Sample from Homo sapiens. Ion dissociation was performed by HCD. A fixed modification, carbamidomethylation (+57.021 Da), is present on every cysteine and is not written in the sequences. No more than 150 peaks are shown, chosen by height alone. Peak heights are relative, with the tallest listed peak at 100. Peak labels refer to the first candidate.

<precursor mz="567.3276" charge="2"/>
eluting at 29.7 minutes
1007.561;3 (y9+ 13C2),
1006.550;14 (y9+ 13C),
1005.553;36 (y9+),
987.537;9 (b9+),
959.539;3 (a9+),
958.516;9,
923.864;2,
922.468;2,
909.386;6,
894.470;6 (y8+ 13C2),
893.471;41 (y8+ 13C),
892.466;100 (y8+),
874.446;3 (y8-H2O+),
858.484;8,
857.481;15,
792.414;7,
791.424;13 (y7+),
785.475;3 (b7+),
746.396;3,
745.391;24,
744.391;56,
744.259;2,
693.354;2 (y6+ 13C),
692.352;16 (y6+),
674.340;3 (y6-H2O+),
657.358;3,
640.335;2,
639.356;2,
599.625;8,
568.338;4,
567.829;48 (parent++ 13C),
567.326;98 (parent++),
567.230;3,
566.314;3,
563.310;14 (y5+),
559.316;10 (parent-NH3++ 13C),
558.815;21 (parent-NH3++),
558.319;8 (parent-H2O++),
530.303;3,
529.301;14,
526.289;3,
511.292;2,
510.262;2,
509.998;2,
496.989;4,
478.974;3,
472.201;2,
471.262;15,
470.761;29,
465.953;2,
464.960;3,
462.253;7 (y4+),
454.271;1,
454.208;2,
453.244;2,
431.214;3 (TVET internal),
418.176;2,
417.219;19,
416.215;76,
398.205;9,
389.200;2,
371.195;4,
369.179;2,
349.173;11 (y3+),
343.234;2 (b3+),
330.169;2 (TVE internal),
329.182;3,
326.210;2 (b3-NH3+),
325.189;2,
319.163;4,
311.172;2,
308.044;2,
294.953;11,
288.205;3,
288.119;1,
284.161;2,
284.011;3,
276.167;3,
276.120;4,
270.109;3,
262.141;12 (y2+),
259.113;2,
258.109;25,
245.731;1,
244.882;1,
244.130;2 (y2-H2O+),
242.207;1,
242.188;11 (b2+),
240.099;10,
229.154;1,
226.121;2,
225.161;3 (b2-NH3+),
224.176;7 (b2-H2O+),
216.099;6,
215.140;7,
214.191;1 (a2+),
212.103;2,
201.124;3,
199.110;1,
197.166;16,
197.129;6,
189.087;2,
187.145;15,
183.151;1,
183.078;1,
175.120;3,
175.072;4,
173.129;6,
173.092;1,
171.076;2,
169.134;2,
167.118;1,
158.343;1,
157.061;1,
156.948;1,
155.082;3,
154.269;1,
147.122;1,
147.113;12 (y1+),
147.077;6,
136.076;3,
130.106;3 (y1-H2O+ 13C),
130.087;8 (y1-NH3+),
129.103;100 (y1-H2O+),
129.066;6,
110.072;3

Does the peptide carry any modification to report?
Negative.

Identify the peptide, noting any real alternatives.
KITVETLSDK
Confidence: 0.99

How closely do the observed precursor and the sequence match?
The theoretical m/z is 567.3243, which gives an error of +5.9 ppm.